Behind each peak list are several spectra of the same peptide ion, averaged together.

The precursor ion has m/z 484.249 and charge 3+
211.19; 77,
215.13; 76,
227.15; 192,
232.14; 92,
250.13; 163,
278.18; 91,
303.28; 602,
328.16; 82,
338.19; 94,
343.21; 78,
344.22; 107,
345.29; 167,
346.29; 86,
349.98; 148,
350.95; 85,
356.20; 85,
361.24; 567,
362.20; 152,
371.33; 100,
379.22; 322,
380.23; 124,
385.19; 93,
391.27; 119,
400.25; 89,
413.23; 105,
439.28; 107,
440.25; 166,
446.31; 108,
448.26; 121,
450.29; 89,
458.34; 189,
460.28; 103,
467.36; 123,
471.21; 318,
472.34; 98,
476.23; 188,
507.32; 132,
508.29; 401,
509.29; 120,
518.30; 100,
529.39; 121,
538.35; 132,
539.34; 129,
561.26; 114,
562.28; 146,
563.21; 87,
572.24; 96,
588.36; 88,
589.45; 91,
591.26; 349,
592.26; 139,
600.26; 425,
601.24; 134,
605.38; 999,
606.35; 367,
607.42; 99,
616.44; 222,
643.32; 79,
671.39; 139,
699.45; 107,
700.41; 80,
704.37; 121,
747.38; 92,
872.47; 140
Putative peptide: NYLGIDGIPEFGR
Confidence in the match: firm, 99%
Explained intensity: 40%; Bonds covered: 8 of 12; Protein match: Aspartate aminotransferase (aspC, P00509); Residues whose order the peaks leave open: N1-Y2, D6-I8, G12-R13
Peak labels:
211.19; 77 unknown,
215.13; 76 y2-NH3,
227.15; 192 unknown,
232.14; 92 y2,
250.13; 163 a2,
278.18; 91 b2,
303.28; 602 y5++,
328.16; 82 unknown,
338.19; 94 unknown,
343.21; 78 unknown,
344.22; 107 unknown,
345.29; 167 unknown,
346.29; 86 unknown,
349.98; 148 unknown,
350.95; 85 unknown,
356.20; 85 unknown,
361.24; 567 y3-H2O,
362.20; 152 y3-H2O M+1,
371.33; 100 unknown,
379.22; 322 y3,
380.23; 124 unknown,
385.19; 93 unknown,
391.27; 119 b3,
400.25; 89 unknown,
413.23; 105 unknown,
439.28; 107 unknown,
440.25; 166 unknown,
446.31; 108 unknown,
448.26; 121 b4,
450.29; 89 unknown,
458.34; 189 unknown,
460.28; 103 unknown,
467.36; 123 unknown,
471.21; 318 unknown,
472.34; 98 unknown,
476.23; 188 unknown,
507.32; 132 unknown,
508.29; 401 y4,
509.29; 120 y4 M+1,
518.30; 100 unknown,
529.39; 121 unknown,
538.35; 132 unknown,
539.34; 129 unknown,
561.26; 114 b5,
562.28; 146 unknown,
563.21; 87 unknown,
572.24; 96 unknown,
588.36; 88 unknown,
589.45; 91 unknown,
591.26; 349 unknown,
592.26; 139 unknown,
600.26; 425 unknown,
601.24; 134 unknown,
605.38; 999 y5,
606.35; 367 y5 M+1,
607.42; 99 unknown,
616.44; 222 unknown,
643.32; 79 unknown,
671.39; 139 unknown,
699.45; 107 unknown,
700.41; 80 unknown,
704.37; 121 unknown,
747.38; 92 unknown,
872.47; 140 unknown

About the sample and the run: Sampled organism(s): Escherichia coli. Fragmentation mode: HCD. Expect fragment mass errors of up to 0.5 m/z.